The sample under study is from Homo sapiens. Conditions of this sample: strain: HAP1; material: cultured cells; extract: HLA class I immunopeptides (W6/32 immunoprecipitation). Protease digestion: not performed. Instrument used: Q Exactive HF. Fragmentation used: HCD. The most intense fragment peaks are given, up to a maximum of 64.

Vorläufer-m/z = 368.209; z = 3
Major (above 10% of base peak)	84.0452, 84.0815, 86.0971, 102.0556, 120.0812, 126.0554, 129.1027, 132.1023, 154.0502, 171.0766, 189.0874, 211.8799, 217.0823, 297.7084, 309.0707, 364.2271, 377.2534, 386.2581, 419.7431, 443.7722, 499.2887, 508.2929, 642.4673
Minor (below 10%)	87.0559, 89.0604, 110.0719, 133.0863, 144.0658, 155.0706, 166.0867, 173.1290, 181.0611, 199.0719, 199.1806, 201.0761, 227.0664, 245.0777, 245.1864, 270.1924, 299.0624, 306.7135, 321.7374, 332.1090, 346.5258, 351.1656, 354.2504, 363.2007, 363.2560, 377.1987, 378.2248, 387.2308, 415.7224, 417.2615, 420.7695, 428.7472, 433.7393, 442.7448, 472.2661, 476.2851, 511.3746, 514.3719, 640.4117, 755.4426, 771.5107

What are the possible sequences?
SEDEKRLLL (confident)

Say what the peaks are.
84.0452 (E-H2O immonium); 84.0815 (K-NH3 immonium); 86.0971 (L/I immonium); 102.0556 (E immonium); 132.1023 (y1); 189.0874 (a2); 199.0719 (b2-H2O); 217.0823 (b2); 227.0664 (internal-ED-H2O); 245.0777 (internal-ED); 245.1864 (y2); 270.1924 (internal-RL); 321.7374 (y5++); 332.1090 (b3); 377.2534 (y6-H2O++); 386.2581 (y6++); 443.7722 (y7++); 499.2887 (y8-H2O++); 508.2929 (y8++); 511.3746 (internal-KRLL); 514.3719 (y4); 642.4673 (y5); 771.5107 (y6)

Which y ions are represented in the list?
y1, y2, y4, y5, y6, y7 and y8.